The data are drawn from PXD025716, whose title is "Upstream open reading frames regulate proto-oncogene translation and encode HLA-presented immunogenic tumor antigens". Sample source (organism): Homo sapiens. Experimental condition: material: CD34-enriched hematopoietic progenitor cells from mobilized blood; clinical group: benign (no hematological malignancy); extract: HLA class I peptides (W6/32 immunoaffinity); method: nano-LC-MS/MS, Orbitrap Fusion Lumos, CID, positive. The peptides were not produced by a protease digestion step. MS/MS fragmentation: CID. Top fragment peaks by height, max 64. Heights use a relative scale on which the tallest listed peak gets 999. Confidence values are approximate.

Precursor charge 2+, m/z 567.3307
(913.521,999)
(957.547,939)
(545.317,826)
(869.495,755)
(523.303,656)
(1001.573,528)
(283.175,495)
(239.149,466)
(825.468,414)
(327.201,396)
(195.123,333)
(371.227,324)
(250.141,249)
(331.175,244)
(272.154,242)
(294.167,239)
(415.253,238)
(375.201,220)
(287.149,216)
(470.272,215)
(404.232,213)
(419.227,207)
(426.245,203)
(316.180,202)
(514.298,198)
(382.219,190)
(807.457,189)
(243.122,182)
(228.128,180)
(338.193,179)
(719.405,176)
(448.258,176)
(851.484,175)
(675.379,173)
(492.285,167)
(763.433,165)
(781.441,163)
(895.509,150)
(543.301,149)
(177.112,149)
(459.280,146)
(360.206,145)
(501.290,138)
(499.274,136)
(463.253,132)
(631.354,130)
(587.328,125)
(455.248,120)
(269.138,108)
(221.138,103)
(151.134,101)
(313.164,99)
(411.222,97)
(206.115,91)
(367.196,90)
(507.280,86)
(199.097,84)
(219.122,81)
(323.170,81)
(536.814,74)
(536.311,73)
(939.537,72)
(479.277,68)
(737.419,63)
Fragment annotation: -
ID: unassigned
Observed mass: 1132.647 Da